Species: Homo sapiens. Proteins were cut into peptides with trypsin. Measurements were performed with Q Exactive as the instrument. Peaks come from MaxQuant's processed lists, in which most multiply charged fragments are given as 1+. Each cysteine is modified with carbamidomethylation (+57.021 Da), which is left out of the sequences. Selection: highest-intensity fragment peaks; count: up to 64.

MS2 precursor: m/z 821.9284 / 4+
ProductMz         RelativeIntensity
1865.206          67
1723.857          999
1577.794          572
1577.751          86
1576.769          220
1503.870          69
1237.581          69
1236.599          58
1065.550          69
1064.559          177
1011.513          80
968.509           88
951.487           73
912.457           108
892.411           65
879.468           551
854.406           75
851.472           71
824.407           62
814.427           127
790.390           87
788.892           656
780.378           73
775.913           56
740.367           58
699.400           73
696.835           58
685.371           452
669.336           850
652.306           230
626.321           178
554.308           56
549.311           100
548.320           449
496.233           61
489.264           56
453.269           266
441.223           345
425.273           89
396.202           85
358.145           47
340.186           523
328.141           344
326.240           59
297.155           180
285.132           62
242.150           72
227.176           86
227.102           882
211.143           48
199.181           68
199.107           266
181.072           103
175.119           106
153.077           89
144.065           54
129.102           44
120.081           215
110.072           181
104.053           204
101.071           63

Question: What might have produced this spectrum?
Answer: (carb)-HFLLDPLMPELLVFPAQTDLHEHPLYR
Est. probability: 0.90

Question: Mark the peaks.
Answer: y14 1723.857, int(PE) 227.102, b5 669.336, y13(2+) 788.892, b7 879.468, int(PEL) 340.186, y5 685.371, y4 548.320, b3 441.223, b2 328.141, int(PE-28) 199.107, int(PELL) 453.269, y13 1576.769, immonium F 120.081, immonium M 104.053, immonium H 110.072, int(PAQ) 297.155, y8 1064.559, y6 814.427, y1 175.119, b1 181.072, a1 153.077, y16(2+) 968.509, int(LL) 227.176, y13-17(2+) 780.378, y7 951.487, a7 851.472, int(LL-28) 199.181, immonium Q 101.071, b10 1236.599, y12(2+) 740.367, b4 554.308, int(PL) 211.143, int(MPE) 358.145

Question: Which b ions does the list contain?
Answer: b1, b2, b3, b4, b5, b7 and b10.

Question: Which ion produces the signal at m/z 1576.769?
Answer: The ion y13 gives the peak at m/z 1576.769; it corresponds to the last 13 residues (PAQTDLHEHPLYR), charge 1+.